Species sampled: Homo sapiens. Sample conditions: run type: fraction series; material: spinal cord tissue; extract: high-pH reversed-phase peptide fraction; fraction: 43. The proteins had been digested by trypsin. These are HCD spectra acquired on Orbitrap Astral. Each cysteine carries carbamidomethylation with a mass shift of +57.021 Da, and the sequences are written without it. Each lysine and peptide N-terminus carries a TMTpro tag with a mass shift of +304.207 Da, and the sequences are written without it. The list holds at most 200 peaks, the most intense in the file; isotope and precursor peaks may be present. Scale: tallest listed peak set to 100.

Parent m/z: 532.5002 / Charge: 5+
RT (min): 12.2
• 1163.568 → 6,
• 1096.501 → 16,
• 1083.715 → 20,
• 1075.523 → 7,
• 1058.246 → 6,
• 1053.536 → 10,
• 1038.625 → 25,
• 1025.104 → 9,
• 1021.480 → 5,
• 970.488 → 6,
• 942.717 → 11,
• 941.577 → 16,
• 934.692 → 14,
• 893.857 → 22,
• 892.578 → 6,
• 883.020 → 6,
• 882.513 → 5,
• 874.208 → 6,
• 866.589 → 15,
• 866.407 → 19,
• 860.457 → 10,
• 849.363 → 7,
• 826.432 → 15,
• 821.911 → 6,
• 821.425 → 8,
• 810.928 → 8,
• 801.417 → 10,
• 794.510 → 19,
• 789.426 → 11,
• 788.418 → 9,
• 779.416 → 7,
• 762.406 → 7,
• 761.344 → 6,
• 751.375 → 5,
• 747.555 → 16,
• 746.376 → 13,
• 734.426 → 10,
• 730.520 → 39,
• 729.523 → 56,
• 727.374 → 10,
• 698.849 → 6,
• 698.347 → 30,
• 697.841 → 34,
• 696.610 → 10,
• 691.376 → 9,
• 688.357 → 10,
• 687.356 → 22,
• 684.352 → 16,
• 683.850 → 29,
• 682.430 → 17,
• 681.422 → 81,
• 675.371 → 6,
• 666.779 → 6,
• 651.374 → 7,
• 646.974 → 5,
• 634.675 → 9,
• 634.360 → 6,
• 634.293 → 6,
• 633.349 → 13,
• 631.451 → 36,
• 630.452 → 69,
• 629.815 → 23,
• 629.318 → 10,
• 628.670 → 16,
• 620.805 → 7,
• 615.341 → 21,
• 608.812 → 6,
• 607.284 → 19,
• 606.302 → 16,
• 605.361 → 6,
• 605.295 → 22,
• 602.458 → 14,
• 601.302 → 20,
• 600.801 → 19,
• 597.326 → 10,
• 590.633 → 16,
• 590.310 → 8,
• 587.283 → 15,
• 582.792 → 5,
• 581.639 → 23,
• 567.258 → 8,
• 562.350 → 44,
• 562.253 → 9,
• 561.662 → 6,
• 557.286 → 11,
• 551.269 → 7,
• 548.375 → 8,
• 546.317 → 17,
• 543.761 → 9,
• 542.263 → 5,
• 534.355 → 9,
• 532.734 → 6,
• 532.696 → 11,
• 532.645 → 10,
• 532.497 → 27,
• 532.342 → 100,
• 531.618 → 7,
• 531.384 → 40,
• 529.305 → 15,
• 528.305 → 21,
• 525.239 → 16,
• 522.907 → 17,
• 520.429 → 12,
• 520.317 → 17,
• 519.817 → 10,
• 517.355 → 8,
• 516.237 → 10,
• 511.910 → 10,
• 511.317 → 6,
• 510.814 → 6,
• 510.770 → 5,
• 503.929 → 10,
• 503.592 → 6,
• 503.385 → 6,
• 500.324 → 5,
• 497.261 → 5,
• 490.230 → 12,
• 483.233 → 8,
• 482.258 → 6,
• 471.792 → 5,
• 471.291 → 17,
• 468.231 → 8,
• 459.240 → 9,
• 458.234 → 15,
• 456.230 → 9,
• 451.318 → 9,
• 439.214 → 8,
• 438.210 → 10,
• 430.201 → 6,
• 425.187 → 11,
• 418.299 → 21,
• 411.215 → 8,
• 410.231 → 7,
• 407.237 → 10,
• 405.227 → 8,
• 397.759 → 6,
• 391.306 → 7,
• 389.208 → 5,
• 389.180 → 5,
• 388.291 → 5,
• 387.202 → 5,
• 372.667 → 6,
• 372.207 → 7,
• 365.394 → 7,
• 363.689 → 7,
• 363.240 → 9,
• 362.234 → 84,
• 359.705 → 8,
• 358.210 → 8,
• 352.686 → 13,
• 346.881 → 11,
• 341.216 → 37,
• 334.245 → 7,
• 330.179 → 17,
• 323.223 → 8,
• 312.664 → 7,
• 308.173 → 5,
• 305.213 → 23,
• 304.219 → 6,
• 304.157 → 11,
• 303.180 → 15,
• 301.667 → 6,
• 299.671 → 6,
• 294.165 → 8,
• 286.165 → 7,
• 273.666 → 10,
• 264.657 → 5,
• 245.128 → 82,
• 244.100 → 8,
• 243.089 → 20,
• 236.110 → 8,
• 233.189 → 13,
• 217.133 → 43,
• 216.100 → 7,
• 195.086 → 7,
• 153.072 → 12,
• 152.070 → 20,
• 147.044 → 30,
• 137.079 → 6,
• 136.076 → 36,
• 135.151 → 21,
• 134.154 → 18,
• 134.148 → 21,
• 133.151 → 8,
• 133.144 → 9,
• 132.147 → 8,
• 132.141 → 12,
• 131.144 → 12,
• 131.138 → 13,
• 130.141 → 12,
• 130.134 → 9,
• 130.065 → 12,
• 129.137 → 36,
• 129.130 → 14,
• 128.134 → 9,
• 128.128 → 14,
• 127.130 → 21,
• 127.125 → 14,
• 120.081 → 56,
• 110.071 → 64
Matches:
1) GPSSEAMHVGHLIPFIFT[-18.0106]K | 90%
Mods: dehydration on T18 | Elemental formula: C112[13C]14H194N26[15N]4O30S | Explained intensity: 35% | Bond coverage: 13 of 18 | Source protein: Tryptophan--tRNA ligase, cytoplasmic (WARS1, P23381) | Protein positions: 163-181 | Organism: Homo sapiens
Matched peaks: Imm-H = 110.07; Imm-F = 120.08; reporter ion = 127.13; reporter ion = 127.13; reporter ion = 128.13; reporter ion = 128.13; reporter ion = 129.13; reporter ion = 129.14; reporter ion = 130.13; reporter ion = 130.14; reporter ion = 131.14; reporter ion = 131.14; reporter ion = 132.14; reporter ion = 132.15; reporter ion = 133.14; reporter ion = 133.15; reporter ion = 134.15; reporter ion = 134.15; reporter ion = 135.15; tag ion = 305.21; y3^2 = 341.22; IPF internal = 358.21; b1 = 362.23; b1+i = 363.24; y4^2 = 397.76; VGHL internal = 407.24; y1 = 451.32; y5^2 = 471.29; y5^2+i = 471.79; y6-H2O^2 = 510.81; y6-H2O^2+i = 511.32; y6^2 = 519.82; b3-H2O = 528.31; b3-H2O+i = 529.31; parent^5 = 532.50; parent^5+i = 532.70; y2 = 534.36; b8-H2O^2 = 542.26; b3 = 546.32; b8^2 = 551.27; b9^2 = 600.80; b9^2+i = 601.30; b4-H2O = 615.34; b10^2 = 629.32; b4 = 633.35; y3 = 681.42; y3+i = 682.43; b11^2 = 697.84; b11^2+i = 698.35; b11^2+2i = 698.85; y4 = 794.51; b13^2 = 810.93; y5 = 941.58; y6 = 1038.63